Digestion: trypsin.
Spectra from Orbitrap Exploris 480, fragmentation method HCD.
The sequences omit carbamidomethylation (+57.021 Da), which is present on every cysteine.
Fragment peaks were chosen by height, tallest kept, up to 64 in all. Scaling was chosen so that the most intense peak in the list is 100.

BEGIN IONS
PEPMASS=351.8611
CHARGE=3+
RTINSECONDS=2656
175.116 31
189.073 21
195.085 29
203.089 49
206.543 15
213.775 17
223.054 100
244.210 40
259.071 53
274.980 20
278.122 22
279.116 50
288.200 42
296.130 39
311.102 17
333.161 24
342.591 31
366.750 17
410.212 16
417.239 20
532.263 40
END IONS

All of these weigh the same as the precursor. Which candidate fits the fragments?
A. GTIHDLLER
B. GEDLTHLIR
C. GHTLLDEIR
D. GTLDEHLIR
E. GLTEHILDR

GHTLLDEIR (C). Matched ions (b and y): 2 for A, 2 for B, 6 for C, 2 for D and 1 for E.

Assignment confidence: almost certain, 99%
Identified fragments:
175.12 y1
195.09 b2
278.12 b3-H2O
288.20 y2
296.13 b3
417.24 y3
532.26 y4